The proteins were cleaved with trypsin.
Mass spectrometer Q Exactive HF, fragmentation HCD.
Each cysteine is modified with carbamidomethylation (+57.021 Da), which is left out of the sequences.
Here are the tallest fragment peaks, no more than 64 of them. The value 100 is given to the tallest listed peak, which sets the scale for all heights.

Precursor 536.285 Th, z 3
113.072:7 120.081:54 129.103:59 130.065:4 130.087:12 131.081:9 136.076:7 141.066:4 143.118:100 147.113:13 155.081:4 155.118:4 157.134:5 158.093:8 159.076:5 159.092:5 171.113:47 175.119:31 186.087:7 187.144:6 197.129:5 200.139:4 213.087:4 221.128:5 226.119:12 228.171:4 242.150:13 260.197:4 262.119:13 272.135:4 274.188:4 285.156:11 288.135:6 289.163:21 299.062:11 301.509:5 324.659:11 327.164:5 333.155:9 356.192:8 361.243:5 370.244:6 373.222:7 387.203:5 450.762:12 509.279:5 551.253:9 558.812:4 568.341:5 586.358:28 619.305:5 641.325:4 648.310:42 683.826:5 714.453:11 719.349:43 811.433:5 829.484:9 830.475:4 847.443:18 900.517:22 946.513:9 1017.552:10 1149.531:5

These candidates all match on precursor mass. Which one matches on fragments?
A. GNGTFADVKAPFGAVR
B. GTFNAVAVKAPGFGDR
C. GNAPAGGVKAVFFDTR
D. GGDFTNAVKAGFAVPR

Final answer: B, GTFNAVAVKAPGFGDR. Series b and y, matched ions: 2 for A, 11 for B, 1 for C and 1 for D.

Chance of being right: 99%
Ion assignments:
imm(F) 120.081
a2 131.081
b2-H2O 141.066
y1-NH3 158.093
b2 159.076
y1 175.119
internal APG 226.119
internal AVA 242.150
internal GFG 262.119
y2-H2O 272.135
internal NAV 285.156
b3-H2O 288.135
y6^2+ 324.659
internal FNA 333.155
internal NAVA 356.192
internal AVKA 370.244
y10^2+ 509.279
y5 551.253
y11^2+ 558.812
y6 648.310
y7 719.349
y8 847.443
y9 946.513
y10 1017.552